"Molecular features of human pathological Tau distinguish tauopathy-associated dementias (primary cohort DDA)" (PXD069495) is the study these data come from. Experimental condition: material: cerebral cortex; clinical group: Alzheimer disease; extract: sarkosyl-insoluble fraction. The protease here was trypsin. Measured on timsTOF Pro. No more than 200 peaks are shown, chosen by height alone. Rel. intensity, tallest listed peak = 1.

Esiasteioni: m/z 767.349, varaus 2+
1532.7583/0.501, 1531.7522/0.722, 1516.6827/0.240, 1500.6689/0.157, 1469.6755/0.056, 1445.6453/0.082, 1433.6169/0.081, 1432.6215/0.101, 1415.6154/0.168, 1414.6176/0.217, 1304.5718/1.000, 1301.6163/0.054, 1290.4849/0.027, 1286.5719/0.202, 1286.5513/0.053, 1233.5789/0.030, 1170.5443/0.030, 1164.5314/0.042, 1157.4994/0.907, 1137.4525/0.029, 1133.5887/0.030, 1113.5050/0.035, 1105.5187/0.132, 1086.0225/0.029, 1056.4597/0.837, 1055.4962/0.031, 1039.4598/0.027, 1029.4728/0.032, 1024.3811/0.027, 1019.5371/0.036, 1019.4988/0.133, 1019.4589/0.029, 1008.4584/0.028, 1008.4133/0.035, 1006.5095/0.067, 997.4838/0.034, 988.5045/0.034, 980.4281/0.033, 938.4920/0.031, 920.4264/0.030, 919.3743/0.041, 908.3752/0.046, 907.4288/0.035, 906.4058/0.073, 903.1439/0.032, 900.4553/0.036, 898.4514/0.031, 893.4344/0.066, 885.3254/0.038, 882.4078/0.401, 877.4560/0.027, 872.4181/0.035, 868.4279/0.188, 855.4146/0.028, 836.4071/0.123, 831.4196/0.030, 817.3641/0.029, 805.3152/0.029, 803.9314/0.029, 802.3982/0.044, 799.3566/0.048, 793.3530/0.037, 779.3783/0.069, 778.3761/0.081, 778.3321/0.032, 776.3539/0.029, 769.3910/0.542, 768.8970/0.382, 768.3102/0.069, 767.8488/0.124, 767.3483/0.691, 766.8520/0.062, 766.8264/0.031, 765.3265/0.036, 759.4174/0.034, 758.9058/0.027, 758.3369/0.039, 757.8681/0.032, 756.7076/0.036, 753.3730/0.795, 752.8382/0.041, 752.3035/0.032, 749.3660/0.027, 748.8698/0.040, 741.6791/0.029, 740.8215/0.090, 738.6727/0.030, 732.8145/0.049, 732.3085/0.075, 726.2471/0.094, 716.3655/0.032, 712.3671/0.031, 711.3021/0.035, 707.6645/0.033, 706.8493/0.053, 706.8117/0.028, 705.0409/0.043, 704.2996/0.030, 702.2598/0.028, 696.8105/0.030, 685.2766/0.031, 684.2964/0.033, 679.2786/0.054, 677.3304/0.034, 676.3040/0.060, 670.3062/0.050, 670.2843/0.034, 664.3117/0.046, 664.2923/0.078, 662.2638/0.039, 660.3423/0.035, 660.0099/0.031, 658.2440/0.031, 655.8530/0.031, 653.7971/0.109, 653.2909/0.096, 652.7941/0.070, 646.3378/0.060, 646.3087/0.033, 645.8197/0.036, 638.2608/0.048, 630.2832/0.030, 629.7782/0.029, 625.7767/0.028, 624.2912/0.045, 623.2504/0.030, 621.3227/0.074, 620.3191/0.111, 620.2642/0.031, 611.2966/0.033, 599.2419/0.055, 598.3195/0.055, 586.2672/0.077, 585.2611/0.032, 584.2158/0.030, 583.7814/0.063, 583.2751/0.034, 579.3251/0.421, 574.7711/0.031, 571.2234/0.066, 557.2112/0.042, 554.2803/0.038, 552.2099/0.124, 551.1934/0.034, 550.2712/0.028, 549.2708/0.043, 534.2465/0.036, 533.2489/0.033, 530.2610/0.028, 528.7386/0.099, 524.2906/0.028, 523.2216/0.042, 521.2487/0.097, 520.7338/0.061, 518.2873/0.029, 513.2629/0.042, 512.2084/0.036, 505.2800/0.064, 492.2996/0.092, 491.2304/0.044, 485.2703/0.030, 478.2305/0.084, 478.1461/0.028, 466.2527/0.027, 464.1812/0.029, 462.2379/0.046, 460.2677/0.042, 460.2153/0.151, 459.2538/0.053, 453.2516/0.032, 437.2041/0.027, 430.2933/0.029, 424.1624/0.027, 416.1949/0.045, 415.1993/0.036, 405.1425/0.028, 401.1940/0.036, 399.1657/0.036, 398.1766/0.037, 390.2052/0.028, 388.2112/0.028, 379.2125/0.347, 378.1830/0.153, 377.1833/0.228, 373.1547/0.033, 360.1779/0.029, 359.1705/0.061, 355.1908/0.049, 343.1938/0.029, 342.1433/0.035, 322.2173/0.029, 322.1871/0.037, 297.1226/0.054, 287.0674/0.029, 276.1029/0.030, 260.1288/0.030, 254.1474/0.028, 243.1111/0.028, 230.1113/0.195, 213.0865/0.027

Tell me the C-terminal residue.
Residue: arginine (R).

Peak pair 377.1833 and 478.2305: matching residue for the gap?
The match is threonine (T): gap 101.0472, residue mass 101.0477.

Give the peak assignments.
213.0865 b2-NH3, 230.1113 b2, 276.1029 int TC[+71.0371], 322.1871 y2, 359.1705 b3-H2O, 377.1833 b3, 379.2125 y3, 405.1425 int TC[+71.0371]E, 460.2153 b4-H2O, 478.1461 int C[+71.0371]EC[+71.0371], 478.2305 b4, 492.2996 y4, 528.7386 y8++, 552.2099 int FTC[+71.0371]E, 579.3251 y5, 652.7941 y10++, 653.2909 y10++ M+1, 653.7971 y10++ M+2, 753.3730 y6, 758.3369 precursor-H2O++, 767.3483 precursor++, 767.8488 precursor++ M+1, 882.4078 y7, 1024.3811 b8-H2O, 1056.4597 y8, 1137.4525 b9-H2O, 1157.4994 y9, 1286.5719 y10-H2O, 1304.5718 y10, 1414.6176 y11-H2O, 1415.6154 y11-H2O M+1, 1432.6215 y11, 1433.6169 y11 M+1

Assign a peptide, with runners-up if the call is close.
TQFTC[+71.0371]EC[+71.0371]SIGFR (prob. 0.99)

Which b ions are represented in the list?
b2, b3 and b4.